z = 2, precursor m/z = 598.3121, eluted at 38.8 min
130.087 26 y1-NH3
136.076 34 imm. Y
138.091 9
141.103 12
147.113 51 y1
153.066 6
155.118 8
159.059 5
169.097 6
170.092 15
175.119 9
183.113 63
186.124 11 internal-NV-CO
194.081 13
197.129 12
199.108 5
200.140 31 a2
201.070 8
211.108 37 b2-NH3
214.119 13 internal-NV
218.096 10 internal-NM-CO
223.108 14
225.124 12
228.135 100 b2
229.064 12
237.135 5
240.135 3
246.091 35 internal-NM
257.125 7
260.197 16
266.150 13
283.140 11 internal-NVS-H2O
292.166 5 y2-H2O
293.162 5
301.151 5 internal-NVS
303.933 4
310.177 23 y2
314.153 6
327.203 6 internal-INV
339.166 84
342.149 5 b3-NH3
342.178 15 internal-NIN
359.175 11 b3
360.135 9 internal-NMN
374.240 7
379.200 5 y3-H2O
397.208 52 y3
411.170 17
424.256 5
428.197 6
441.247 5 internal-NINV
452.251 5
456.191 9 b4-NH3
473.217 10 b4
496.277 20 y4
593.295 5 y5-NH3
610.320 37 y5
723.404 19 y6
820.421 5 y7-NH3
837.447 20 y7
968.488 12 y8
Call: LNMNINVSYK
Probability: 99%
Other candidates: none found
Matched intensity: 62%
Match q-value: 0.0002
From protein: Complement C5 (C5, A0A9L0RMF3)
Taxon: Equus caballus
Neutral mass: 1194.610 Da
Order not fixed by the main ion series: L1-N2

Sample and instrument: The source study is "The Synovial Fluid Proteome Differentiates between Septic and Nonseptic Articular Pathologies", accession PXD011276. The origin of the sample is Equus caballus. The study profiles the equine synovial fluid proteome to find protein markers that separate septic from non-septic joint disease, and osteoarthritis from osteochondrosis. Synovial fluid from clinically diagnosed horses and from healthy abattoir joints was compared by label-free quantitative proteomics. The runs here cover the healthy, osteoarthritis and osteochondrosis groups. Conditions of this sample: material: synovial fluid; health: osteochondrosis; extract: ProteoMiner low-abundance protein enrichment, on-bead tryptic digest. Cleaved with trypsin. Spectra from Q Exactive.